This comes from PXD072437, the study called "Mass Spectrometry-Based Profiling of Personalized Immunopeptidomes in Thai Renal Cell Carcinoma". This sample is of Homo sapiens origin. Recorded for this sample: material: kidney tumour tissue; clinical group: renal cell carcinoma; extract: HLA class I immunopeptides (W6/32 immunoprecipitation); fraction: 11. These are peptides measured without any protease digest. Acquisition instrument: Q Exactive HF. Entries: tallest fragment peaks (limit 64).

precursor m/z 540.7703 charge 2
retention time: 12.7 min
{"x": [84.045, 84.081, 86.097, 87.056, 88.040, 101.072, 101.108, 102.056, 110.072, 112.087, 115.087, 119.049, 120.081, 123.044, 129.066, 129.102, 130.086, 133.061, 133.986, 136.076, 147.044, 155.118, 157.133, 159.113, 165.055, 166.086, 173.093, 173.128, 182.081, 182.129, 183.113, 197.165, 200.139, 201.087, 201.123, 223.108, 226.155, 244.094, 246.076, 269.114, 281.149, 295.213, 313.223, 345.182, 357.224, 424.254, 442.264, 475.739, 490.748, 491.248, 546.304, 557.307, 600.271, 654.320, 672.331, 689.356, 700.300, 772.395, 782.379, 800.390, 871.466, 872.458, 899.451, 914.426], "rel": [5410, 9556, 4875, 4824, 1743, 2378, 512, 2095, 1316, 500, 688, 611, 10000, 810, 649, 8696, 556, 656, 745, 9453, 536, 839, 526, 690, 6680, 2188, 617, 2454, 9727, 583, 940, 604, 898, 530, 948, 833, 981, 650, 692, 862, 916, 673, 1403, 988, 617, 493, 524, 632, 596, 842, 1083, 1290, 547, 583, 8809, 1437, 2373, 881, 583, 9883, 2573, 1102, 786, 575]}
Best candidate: TVRAEDQVY
Probability correct: 0.99
Modifications: none
Formula: C46H73N13O17
Monoisotopic mass: 1079.5247 Da
Bonds covered: 6 of 8
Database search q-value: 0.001
Source protein: Kelch-like protein 7 (KLHL7, Q8IXQ5)
Protein positions: 200-208
Protein's organism: Homo sapiens
Fragment annotation: 84.045: E-H2O immonium; 88.040: D immonium; 101.072: Q immonium; 102.056: E immonium; 112.087: R-NH3 immonium; 136.076: Y immonium; 173.128: a_2; 182.081: y_1; 183.113: b_2-H2O; 201.123: b_2; 281.149: y_2; 357.224: b_3; 557.307: b_5; 654.320: b_6-H2O; 672.331: b_6; 772.395: a_7; 782.379: b_7-H2O; 800.390: b_7; 871.466: a_8; 899.451: b_8